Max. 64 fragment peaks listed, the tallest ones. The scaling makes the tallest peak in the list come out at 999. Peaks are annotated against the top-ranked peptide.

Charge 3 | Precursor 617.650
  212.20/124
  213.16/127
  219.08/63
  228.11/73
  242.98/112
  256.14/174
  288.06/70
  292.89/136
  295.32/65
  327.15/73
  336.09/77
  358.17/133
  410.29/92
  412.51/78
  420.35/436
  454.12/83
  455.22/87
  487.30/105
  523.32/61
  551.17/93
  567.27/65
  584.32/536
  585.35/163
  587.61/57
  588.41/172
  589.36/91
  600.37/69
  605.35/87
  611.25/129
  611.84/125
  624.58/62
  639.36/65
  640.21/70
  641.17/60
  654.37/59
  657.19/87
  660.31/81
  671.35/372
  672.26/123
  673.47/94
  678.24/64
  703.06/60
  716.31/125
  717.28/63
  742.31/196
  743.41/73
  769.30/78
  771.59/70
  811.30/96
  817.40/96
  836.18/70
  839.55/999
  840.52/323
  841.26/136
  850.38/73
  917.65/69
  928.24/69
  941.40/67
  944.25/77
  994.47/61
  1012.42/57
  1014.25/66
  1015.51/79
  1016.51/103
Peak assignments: 213.16 [b2], 292.89 [y5^2], 327.15 [b3], 420.35 [y8^2], 455.22 [b4], 487.30 [y4], 567.27 [y5-17], 584.32 [y5], 585.35 [y5 M+1], 611.84 [precursor-18^3], 639.36 [b6-18], 654.37 [y6-17], 657.19 [b6], 671.35 [y6], 672.26 [y6 M+1], 742.31 [y7], 743.41 [y7 M+1], 839.55 [y8], 840.52 [y8 M+1], 850.38 [b8-18], 994.47 [b10-18], 1012.42 [b10]
Interpretation: VLNQDSPNGSPASPAIQR
Probability correct: 0.99
Modified residues: none
Elemental formula: C77H127N25O28
Calculated mass: 1849.9282 Da
Bonds covered: 9 of 17
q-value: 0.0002
Precursor neutral mass: 1849.928 Da
Peptide ends: one end was not made by the enzyme
Residues whose order the peaks leave open: V1-L2, D5-S6, P7-S10, A15-R18

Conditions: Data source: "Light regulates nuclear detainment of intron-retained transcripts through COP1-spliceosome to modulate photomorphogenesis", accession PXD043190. Species: Arabidopsis thaliana. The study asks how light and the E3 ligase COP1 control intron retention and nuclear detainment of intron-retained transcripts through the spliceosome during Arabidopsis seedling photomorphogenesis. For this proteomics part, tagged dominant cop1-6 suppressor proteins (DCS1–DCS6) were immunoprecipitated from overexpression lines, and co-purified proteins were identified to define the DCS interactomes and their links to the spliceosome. Digested with trypsin. MS2 spectra: HCD, acquired on Orbitrap Fusion. MS2 resolution: low (0.5 m/z tolerance).